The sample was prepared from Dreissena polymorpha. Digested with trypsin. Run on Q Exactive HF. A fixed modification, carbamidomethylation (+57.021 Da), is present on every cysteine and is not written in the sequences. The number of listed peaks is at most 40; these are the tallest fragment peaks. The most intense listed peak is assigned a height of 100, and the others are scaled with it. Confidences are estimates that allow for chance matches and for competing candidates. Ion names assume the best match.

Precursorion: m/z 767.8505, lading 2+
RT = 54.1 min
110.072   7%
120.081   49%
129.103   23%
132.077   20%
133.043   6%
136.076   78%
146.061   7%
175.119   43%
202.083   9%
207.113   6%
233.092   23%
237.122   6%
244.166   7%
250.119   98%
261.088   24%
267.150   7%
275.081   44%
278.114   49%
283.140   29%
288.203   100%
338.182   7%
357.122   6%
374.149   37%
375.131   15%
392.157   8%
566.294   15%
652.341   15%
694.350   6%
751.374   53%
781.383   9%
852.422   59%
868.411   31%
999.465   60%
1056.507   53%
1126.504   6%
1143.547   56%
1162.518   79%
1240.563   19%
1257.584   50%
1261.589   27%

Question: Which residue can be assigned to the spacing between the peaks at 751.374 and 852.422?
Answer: The peaks are 101.048 apart, matching threonine (T) with residue mass 101.048.

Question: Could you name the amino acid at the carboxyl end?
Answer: R (arginine).

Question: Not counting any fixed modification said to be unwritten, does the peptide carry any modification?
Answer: None to report.

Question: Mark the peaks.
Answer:
175.119: y1 +R
288.203: y2 +L
566.294: y4 +YD
694.350: y5 +Q
751.374: y6 +G
852.422: y7 +T
1056.507: y9 +GF
1143.547: y10 +S
1257.584: y11 +N
278.114: b2 +NY
392.157: b3 +N
1240.563: y11-NH3
261.088: b2-NH3
374.149: b3-H2O
375.131: b3-NH3
250.119: a2
202.083: internal NS
120.081: imm. F
136.076: imm. Y

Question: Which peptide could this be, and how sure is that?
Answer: NYNSGFTGQYDLR (prob. 99%)
Probably co-isolated: NCVYMSESLNYR, charge 2, m/z 768.33; its peaks: b2 275.081, y2 338.182, y5 652.341, y6 781.383, y9 1162.518, y10 1261.589